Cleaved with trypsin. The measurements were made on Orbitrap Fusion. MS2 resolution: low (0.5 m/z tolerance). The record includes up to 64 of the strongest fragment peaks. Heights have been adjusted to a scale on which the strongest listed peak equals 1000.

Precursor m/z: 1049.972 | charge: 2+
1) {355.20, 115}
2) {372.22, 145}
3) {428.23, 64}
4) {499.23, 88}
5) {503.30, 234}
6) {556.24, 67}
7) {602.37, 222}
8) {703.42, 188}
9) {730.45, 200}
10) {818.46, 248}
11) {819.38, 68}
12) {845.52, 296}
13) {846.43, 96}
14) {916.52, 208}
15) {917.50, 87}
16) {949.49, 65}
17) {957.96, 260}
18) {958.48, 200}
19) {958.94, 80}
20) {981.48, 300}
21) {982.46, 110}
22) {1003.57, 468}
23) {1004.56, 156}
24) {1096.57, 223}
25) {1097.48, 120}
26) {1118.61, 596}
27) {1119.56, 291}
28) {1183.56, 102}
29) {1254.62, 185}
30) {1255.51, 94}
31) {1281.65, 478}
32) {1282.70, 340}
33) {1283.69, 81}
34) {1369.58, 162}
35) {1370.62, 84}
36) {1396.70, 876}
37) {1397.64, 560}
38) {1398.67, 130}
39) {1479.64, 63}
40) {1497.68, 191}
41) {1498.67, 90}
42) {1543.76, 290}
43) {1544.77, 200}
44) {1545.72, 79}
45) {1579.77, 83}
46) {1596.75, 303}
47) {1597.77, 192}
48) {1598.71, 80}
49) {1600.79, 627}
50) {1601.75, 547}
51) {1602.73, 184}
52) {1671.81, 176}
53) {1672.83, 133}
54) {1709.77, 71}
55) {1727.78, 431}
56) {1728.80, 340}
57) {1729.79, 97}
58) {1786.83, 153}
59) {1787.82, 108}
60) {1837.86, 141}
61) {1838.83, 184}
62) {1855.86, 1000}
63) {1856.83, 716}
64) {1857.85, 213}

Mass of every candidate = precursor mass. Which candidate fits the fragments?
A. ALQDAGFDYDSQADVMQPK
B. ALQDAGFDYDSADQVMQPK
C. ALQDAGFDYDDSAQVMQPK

B - ALQDAGFDYDSADQVMQPK. The b and y ion matches total 25 for A, 29 for B and 25 for C.

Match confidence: 99%
Fragment assignments:
  355.20 y3-NH3
  372.22 y3
  428.23 b4
  499.23 b5
  503.30 y4
  556.24 b6
  602.37 y5
  703.42 b7
  730.45 y6
  818.46 b8
  819.38 b8 iso1
  845.52 y7
  846.43 y7 iso1
  916.52 y8
  917.50 y8 iso1
  957.96 y17²⁺
  981.48 b9
  982.46 b9 iso1
  1003.57 y9
  1004.56 y9 iso1
  1096.57 b10
  1097.48 b10 iso1
  1118.61 y10
  1119.56 y10 iso1
  1183.56 b11
  1254.62 b12
  1255.51 b12 iso1
  1281.65 y11
  1282.70 y11 iso1
  1369.58 b13
  1370.62 b13 iso1
  1396.70 y12
  1397.64 y12 iso1
  1479.64 b14-H2O
  1497.68 b14
  1498.67 b14 iso1
  1543.76 y13
  1544.77 y13 iso1
  1579.77 b15-NH3
  1596.75 b15
  1597.77 b15 iso1
  1600.79 y14
  1601.75 y14 iso1
  1671.81 y15
  1672.83 y15 iso1
  1709.77 b16-H2O
  1727.78 b16
  1728.80 b16 iso1
  1786.83 y16
  1787.82 y16 iso1
  1837.86 b17-H2O
  1838.83 b17-NH3
  1855.86 b17
  1856.83 b17 iso1